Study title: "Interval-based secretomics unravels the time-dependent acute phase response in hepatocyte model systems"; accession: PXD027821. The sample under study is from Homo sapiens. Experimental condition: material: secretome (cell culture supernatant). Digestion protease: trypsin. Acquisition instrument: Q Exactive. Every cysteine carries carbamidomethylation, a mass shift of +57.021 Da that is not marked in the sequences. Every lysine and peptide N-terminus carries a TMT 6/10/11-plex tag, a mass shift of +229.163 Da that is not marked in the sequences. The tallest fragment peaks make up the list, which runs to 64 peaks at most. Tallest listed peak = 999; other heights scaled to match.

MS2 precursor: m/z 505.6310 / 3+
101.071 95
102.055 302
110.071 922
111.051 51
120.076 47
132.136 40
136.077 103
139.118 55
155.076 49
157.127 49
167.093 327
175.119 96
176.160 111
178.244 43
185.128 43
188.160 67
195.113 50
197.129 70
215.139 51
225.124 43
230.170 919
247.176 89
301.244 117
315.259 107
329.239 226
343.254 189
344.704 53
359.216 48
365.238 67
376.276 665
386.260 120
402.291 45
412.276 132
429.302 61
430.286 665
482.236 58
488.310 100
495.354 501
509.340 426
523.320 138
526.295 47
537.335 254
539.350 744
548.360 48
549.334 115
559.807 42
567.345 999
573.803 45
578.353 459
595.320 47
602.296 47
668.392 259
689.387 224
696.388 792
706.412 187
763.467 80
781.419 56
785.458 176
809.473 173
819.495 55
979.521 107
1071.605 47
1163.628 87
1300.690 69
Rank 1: VTHELQAMK, confident
Monoisotopic mass: 1513.8692 Da
Intensity explained: 65%
Bonds covered: 7 of 8
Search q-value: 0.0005
Organism: Homo sapiens
Observed mass: 1513.871 Da
Stretches of unproven order: A7-M8
Peak labels:
* 101.071 = imm Q
* 102.055 = imm E
* 110.071 = imm H
* 230.170 = whole tag
* 301.244 = a1
* 329.239 = b1
* 376.276 = y1
* 402.291 = a2
* 412.276 = b2-H2O
* 430.286 = b2
* 539.350 = a3
* 549.334 = b3-H2O
* 567.345 = b3
* 578.353 = y3
* 668.392 = a4
* 689.387 = y4-NH3
* 696.388 = b4
* 706.412 = y4
* 809.473 = b5
* 819.495 = y5